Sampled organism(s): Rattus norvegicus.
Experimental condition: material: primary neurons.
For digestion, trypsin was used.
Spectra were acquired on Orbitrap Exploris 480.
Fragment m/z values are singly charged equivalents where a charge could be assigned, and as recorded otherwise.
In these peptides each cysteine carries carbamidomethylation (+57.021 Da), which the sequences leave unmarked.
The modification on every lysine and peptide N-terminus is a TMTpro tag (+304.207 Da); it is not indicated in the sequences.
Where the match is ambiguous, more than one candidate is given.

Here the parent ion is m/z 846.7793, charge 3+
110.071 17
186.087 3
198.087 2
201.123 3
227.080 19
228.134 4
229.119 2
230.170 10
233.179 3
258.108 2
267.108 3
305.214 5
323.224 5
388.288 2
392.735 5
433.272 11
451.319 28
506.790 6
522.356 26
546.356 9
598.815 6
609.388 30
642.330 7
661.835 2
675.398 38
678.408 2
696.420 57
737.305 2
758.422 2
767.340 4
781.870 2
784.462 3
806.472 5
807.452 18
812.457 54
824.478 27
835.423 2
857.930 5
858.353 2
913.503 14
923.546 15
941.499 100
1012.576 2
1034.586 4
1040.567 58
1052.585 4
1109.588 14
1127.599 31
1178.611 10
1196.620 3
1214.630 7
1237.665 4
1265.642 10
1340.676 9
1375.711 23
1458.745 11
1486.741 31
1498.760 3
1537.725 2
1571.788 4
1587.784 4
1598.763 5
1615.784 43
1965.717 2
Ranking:
#1 QIEHEVSSSGQEVQSSAK | high
Elemental formula: C94[13C]14H178N26[15N]4O39
Precursor mass error: -2.3 ppm
Matched intensity: 86%
Bonds covered: 16 of 17
Protein: Keratin, type I cytoskeletal 9 (KRT9, P35527)
Cleavage: one end was not made by the enzyme
Order taken from the database: G10-Q11
Peak labels: 110.071 [H immonium] | 186.087 [int(GQ)] | 201.123 [int(EV-CO)] | 228.134 [int(VQ)] | 229.119 [int(EV)] | 258.108 [int(QE)] | 267.108 [int(EH)] | 305.214 [intact tag] | 433.272 [b1] | 451.319 [y1] | 522.356 [y2] | 546.356 [b2] | 598.815 [b8-H2O++] | 609.388 [y3] | 642.330 [b9-H2O++] | 675.398 [b3] | 678.408 [y4-H2O] | 696.420 [y4] | 784.462 [a4] | 806.472 [y5-H2O] | 807.452 [y5-NH3] | 812.457 [b4] | 824.478 [y5] | 857.930 [b13++] | 913.503 [a5] | 923.546 [y6] | 941.499 [b5] | 1012.576 [a6] | 1034.586 [y7-H2O] | 1040.567 [b6] | 1052.585 [y7] | 1109.588 [b7-H2O] | 1127.599 [b7] | 1196.620 [b8-H2O] | 1214.630 [b8] | 1237.665 [y9] | 1340.676 [b10-H2O] | 1458.745 [a11] | 1486.741 [b11] | 1498.760 [y12] | 1587.784 [a12] | 1598.763 [b12-NH3] | 1615.784 [b12]